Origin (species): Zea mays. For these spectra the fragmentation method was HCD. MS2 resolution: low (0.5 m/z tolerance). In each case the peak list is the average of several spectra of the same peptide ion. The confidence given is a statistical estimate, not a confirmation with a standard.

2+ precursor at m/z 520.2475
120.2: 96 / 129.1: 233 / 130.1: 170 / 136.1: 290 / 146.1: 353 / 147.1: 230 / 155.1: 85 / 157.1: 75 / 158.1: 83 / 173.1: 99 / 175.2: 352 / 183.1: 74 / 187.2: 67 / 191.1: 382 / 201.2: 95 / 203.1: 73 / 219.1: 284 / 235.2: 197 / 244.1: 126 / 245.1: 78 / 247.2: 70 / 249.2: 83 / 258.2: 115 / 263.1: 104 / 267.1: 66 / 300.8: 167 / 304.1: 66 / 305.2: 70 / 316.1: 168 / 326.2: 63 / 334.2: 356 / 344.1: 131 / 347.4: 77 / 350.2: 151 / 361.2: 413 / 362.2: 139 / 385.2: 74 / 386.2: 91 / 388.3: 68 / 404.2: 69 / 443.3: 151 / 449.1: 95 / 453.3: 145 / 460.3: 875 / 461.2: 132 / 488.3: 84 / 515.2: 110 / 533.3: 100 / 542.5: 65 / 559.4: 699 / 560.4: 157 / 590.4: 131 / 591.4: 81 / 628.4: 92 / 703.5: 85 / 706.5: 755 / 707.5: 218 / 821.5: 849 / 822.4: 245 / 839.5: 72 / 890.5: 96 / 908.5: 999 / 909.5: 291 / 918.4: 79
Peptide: MSDFVVGER
Match confidence: 0.99
Mods: none
Molecular formula: C44H70N12O15S
Monoisotopic mass: 1038.4804 Da
Explained intensity: 65%
Matched peaks: y_1 175.2 | y_2 304.1 | y_3 361.2 | y_4 460.3 | y_5 559.4 | y_6 706.5 | y_7 821.5 | y_8 908.5 | b_2 219.1 | b_3 334.2 | y_1-H2O 157.1 | y_1-NH3 158.1 | y_4-NH3 443.3 | y_5-NH3 542.5 | y_8-H2O 890.5 | b_2-H2O 201.2 | b_3-H2O 316.1 | a_2 191.1 | a_4 453.3 | immonium F 120.2 | y_3 isotope 362.2 | y_4 isotope 461.2 | y_5 isotope 560.4 | y_6 isotope 707.5 | y_7 isotope 822.4 | y_8 isotope 909.5